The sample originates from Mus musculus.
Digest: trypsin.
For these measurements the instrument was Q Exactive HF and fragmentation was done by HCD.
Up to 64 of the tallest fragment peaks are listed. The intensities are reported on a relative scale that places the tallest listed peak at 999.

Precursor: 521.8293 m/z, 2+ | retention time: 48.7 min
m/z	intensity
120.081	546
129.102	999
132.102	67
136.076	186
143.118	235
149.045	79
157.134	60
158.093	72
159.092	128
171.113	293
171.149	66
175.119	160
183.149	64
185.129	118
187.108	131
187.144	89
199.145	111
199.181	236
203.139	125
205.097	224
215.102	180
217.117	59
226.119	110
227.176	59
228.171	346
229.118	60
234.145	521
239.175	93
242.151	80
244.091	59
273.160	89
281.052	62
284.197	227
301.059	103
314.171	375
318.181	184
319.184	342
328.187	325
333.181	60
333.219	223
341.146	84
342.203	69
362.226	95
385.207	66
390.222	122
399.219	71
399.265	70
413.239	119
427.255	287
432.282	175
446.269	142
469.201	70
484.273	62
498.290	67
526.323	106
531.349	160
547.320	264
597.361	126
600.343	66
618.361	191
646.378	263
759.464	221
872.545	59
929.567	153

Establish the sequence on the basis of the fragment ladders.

The neutral mass is 1041.644 Da for the 2+ precursor at m/z 521.8293.

With water plus a proton (19.018) as the starting point, the y ladder from the C-terminus reads:
y2 234.145: +215.127 = a gap consistent with K + S
y4 432.282: +198.137 = a mass that would fit V + V
y5 531.349: +99.067 = V
y6 646.378: +115.029 = D
y7 759.464: +113.086 = L/I
y8 872.545: +113.081 = L/I
y9 929.567: +57.022 = G
What is left from the last y ion to MH+: 113.08 = L/I

Beginning at a proton (1.007), read the b ions from the N-terminus:
b2 171.113: +170.106 = a gap consistent with A + V, or G + L/I
b3 284.197: +113.084 = L/I

From these steps alone: LGLLDV[198.137][215.127]. Each L may be isoleucine.

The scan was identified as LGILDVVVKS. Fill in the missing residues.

198.137: VV, 198.137 by calculation
215.127: KS, 215.127 by calculation
Its calculated mass is 1041.643 Da, and the precursor gives 1041.644.

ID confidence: 99%
Peaks accounted for:
y2	234.145
y4	432.282
y5	531.349
y6	646.378
y7	759.464
y8	872.545
y9	929.567
b2	171.113
b3	284.197
y2-NH3	217.117
a2	143.118
int. DVV	314.171
int. LDV	328.187
int. ILD	342.203
int. DVVV	413.239
int. LDVV	427.255